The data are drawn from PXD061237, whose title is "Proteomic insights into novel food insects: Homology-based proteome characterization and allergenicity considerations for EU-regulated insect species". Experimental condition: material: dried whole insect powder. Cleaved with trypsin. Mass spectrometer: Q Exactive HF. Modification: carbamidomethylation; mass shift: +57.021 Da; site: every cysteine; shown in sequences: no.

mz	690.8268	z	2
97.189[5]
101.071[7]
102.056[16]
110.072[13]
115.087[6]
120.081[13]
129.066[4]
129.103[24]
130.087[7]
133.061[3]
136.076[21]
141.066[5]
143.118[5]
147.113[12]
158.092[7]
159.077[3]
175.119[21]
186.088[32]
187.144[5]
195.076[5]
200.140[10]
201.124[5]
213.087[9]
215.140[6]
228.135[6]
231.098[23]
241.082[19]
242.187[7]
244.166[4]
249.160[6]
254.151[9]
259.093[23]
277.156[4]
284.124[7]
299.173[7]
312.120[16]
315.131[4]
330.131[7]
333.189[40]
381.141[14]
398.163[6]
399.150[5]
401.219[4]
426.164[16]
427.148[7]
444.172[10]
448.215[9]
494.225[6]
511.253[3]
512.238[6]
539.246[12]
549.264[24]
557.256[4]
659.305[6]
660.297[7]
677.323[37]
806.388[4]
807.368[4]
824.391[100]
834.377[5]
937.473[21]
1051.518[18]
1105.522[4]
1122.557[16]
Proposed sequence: EEANIFQTDGTR 0.99
Modifications: none
Molecular formula: C57H89N17O23
Calculated mass: 1379.6317 Da
Error: +5.3 ppm
Matched intensity: 71%
Backbone bonds with an ion: 9 of 11
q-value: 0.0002
From protein: Pro-phenoloxidase 2 (PPO2, C0LV92)
Protein positions: 168-179
Peak assignments: 824.391 (y7); 333.189 (y3); 677.323 (y6); 186.088 (int. AN); 549.264 (y5); 259.093 (b2); 231.098 (a2); 175.119 (y1); 937.473 (y8); 241.082 (b2-H2O); 1051.518 (y9); 1122.557 (y10); 102.056 (a1); 312.120 (b3-H2O); 426.164 (b4-H2O); 120.081 (imm F); 539.246 (b5-H2O); 444.172 (b4); 200.140 (int. NI-CO); 448.215 (y4); 330.131 (b3); 158.092 (y1-NH3); 427.148 (b4-NH3); 299.173 (int. ANI); 101.071 (imm Q); 660.297 (y6-NH3); 228.135 (int. NI); 141.066 (int. GT-H2O); 807.368 (y7-NH3); 806.388 (y7-H2O); 1105.522 (y10-NH3); 557.256 (b5); 315.131 (int. EAN); 159.077 (int. GT)